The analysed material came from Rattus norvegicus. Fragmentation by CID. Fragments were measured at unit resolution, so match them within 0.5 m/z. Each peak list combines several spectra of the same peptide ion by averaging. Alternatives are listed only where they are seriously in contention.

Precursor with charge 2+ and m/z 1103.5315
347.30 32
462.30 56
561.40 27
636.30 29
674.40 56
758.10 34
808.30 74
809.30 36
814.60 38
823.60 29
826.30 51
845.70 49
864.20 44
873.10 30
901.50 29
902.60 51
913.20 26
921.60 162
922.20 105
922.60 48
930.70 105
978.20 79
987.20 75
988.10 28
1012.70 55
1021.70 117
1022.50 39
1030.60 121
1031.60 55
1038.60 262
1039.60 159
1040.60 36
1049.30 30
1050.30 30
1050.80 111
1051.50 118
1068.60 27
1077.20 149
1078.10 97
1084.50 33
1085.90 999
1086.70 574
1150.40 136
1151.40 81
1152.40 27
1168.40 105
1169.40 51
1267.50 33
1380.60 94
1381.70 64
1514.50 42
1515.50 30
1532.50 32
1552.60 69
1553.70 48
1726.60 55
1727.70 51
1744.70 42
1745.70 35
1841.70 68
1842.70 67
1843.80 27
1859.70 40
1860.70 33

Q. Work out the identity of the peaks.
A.
347.30,y3
462.30,y4
561.40,y5
636.30,b5-18
674.40,y6
808.30,b7-18
826.30,b7
901.50,y8
902.60,y16^2
921.60,b16-18^2 or b8-18
922.20,b8-17
930.70,b16^2
1021.70,b18-18^2 or y9-17
1038.60,y9
1039.60,y9 isotope
1150.40,b10-18
1168.40,b10
1169.40,b10 isotope
1267.50,y11
1380.60,y12
1381.70,y12 isotope
1514.50,b13-18
1532.50,b13
1552.60,y14
1553.70,y14 isotope
1726.60,b15-18
1744.70,b15
1745.70,b15 isotope
1841.70,b16-18
1859.70,b16
1860.70,b16 isotope

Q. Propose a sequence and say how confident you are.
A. EC(+57.02)INHGDLNDHNILVDLSK - 99%

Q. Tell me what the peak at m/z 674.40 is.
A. m/z 674.40 is due to y6, that is, the last 6 residues (LVDLSK), charge 1+.

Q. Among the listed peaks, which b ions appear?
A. b7, b10, b13, b15 and b16.